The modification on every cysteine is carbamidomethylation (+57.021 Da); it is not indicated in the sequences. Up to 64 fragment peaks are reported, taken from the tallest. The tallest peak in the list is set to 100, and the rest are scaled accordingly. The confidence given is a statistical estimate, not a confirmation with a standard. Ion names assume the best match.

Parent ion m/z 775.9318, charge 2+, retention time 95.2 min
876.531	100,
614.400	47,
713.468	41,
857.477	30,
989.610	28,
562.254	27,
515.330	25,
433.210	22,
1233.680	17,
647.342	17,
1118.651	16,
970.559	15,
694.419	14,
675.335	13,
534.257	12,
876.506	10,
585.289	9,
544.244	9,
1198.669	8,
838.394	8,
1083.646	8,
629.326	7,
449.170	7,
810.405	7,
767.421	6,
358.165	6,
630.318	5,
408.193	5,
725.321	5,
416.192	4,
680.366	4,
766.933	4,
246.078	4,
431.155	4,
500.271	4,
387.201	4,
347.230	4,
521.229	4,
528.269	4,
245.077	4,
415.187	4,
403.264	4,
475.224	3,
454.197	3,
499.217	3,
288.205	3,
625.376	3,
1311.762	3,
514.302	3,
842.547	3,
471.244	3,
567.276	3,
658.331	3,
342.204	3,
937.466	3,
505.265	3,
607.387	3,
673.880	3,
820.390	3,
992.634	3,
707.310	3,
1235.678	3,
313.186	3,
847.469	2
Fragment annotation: int DE (245.08); b4 (433.21); int LDEI (471.24); int EIYV (505.27); a5 (534.26); b5-H2O (544.24); b5 (562.25); y5 (614.40); a6 (647.34); y11++ (673.88); b6 (675.34); y6 (713.47); precursor-H2O++ (766.93); precursor-NH3++ (767.42); a7 (810.41); b7-H2O (820.39); b7 (838.39); y7 (876.53); b8 (937.47); y8 (989.61); y9 (1118.65); y10 (1233.68)
Peptide candidates: {"FGLDEIYVINLVR": "almost certain, 99%"}
Molecular formula: C73H115N17O20; Calculated monoisotopic mass: 1549.8504 Da; Share of listed intensity explained: 61%; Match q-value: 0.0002; Residues whose order the peaks leave open: F1-G2, I9-R13

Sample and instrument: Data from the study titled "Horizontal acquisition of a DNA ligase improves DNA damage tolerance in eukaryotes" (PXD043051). Species sampled: Adineta vaga. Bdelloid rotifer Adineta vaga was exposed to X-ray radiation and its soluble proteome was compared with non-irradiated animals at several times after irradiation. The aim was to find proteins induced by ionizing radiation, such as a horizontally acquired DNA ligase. Sample details: material: whole animal soluble protein extract. Enzymatic digestion was performed using trypsin. Acquired on timsTOF Pro.